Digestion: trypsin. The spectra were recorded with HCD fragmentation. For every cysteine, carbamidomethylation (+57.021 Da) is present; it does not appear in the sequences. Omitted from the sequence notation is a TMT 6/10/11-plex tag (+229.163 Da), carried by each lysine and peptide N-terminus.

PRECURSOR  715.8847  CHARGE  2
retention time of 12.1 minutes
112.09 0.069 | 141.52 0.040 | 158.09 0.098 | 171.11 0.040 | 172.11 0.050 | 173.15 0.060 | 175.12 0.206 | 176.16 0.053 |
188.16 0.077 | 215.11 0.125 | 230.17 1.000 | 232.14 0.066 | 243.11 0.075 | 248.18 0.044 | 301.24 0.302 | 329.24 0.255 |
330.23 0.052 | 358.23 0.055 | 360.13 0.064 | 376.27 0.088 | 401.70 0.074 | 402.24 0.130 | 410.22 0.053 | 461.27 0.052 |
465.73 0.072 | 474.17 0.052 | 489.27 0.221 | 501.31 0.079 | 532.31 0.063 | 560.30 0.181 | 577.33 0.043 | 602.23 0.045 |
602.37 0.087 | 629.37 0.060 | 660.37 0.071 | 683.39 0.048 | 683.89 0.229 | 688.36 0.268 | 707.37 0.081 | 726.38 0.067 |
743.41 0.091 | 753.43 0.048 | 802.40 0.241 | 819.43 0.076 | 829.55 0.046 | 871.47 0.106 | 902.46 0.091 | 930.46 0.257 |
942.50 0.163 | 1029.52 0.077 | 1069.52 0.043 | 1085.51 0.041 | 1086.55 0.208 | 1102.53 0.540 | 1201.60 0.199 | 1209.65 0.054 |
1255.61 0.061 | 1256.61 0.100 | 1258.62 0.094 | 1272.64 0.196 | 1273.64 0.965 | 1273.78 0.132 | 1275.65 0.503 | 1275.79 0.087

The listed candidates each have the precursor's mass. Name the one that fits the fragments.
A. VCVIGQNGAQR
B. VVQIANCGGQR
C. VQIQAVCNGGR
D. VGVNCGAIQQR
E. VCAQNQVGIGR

Option E. b and y ions matched to peaks: 5 for A, 3 for B, 4 for C, 3 for D and 17 for E.

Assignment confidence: 99%
Peak assignments:
* 175.12 = y(1) +R
* 232.14 = y(2) +G
* 402.24 = y(4) +GI
* 501.31 = y(5) +V
* 629.37 = y(6) +Q
* 743.41 = y(7) +N
* 871.47 = y(8) +Q
* 942.50 = y(9) +A
* 1102.53 = y(10) +C
* 329.24 = b(1) +V
* 489.27 = b(2) +C
* 560.30 = b(3) +A
* 688.36 = b(4) +Q
* 802.40 = b(5) +N
* 930.46 = b(6) +Q
* 1029.52 = b(7) +V
* 1086.55 = b(8) +G
* 158.09 = y(1)-NH3
* 215.11 = y(2)-NH3
* 726.38 = y(7)-NH3
* 1085.51 = y(10)-NH3
* 1069.52 = b(8)-NH3
* 301.24 = a(1)
* 461.27 = a(2)
* 532.31 = a(3)
* 660.37 = a(4)
* 902.46 = a(6)
* 707.37 = prec-NH3^2
* 171.11 = GI internal
* 243.11 = QN internal
* 360.13 = CAQ internal
* 474.17 = CAQN internal
* 112.09 = immonium R-NH3
* 230.17 = whole tag